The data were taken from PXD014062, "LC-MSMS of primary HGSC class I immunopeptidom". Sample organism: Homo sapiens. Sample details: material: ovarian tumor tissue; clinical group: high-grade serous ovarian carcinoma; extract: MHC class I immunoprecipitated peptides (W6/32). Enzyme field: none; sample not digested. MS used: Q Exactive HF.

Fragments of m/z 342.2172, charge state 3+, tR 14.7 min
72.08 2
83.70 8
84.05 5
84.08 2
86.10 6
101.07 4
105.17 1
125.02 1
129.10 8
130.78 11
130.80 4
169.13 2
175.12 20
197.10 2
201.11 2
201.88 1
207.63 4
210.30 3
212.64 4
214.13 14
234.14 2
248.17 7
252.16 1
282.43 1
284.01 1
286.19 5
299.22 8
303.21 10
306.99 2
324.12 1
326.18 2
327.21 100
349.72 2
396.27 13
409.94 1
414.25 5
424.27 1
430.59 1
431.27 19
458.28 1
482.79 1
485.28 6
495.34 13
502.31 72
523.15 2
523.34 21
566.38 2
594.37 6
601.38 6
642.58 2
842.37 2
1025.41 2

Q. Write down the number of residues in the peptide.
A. Its length is 9 residues.

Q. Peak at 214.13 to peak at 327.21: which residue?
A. Here the gap is 113.08, a match for leucine or isoleucine (L/I) with its residue mass of 113.08.

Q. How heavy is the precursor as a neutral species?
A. Neutral mass: 1023.630 Da; formula: (m/z − 1.00728) × 3.

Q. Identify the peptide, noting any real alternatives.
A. GRIPVAQKR (almost certain, 99%)

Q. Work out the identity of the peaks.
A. 327.21 is b3, 502.31 is y4, 523.34 is b5, 175.12 is y1, 431.27 is y3, 214.13 is b2, 396.27 is a4, 495.34 is a5, 303.21 is y2, 299.22 is a3, 485.28 is y4-NH3, 594.37 is b6, 86.10 is imm L/I, 601.38 is y5, 286.19 is y2-NH3, 414.25 is y3-NH3, 84.05 is imm Q-NH3, 212.64 is b4^2, 207.63 is y3-NH3^2, 101.07 is imm Q, 349.72 is y6^2, 84.08 is imm K-NH3, 566.38 is a6, 197.10 is b2-NH3, 72.08 is imm V, 424.27 is b4

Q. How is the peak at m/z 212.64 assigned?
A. m/z 212.64 is identified as b4^2, representing the first 4 residues (GRIP), charge 2+.

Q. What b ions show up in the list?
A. b2, b3, b4, b5 and b6.

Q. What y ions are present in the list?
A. y1, y2, y3, y4, y5 and y6.